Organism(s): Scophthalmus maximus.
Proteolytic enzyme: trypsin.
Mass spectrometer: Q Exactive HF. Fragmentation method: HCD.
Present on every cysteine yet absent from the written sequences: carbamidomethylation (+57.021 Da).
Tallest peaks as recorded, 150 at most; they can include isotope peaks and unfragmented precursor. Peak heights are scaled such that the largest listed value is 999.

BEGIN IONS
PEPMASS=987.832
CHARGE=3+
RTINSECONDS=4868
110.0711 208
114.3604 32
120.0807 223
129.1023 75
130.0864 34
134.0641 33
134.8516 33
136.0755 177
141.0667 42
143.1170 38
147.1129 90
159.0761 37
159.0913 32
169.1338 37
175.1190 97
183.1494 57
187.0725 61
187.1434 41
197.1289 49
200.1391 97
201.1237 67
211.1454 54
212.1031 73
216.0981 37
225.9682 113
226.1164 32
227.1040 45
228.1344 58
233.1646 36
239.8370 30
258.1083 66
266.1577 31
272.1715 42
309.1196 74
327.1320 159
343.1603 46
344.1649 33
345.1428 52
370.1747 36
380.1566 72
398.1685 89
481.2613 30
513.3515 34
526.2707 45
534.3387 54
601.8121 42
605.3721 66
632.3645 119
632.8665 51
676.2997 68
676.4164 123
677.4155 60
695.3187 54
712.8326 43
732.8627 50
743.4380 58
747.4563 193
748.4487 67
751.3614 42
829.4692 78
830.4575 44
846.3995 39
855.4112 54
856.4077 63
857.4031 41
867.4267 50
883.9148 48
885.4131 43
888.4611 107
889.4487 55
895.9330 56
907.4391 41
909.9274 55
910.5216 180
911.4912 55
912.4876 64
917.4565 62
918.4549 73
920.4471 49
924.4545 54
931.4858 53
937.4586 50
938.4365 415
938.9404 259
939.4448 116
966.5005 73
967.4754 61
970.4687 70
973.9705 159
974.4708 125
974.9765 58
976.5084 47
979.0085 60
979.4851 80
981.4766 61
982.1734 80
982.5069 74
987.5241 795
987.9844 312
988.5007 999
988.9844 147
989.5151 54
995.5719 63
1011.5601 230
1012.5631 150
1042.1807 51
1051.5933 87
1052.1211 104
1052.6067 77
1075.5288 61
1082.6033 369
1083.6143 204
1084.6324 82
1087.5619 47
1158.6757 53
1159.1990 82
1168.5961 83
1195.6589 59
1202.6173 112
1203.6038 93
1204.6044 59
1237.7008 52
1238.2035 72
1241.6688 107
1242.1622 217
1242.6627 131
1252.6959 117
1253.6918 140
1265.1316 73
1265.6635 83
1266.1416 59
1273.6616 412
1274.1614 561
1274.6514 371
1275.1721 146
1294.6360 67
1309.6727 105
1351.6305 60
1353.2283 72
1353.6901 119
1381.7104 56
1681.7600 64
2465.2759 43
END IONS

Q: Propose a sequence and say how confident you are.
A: EGASAPLM[+15.9949]ELLHSNNEGIATYAAAVLFR - very strong, 99%

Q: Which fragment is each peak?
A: 175.1190 -> y1, 534.3387 -> y4, 605.3721 -> y5, 676.4164 -> y6, 747.4563 -> y7, 910.5216 -> y8, 1011.5601 -> y9, 1082.6033 -> y10, 1252.6959 -> y12, 917.4565 -> y17^2, 1168.5961 -> y21^2, 1273.6616 -> y23^2, 187.0725 -> b2, 258.1083 -> b3, 345.1428 -> b4, 855.4112 -> b16^2, 883.9148 -> b17^2, 1241.6688 -> y23-CH4SO^2, 1265.1316 -> y23-NH3^2, 327.1320 -> b4-H2O, 398.1685 -> b5-H2O, 846.3995 -> b16-H2O^2, 159.0761 -> a2, 966.5005 -> p-CH4SO^3, 982.1734 -> p-NH3^3, 216.0981 -> internal-GAS, 110.0711 -> imm. H, 120.0807 -> imm. F, 136.0755 -> imm. Y, 677.4155 -> y6 13C, 982.5069 -> p-NH3^3 13C, 1012.5631 -> y9 13C, 1083.6143 -> y10 13C, 1242.1622 -> y23-CH4SO^2 13C, 1242.6627 -> y23-CH4SO^2 13C2, 1253.6918 -> y12 13C, 1274.1614 -> y23^2 13C

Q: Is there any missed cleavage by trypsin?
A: Missed sites: 0.

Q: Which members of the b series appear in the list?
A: b2, b3, b4, b16 and b17.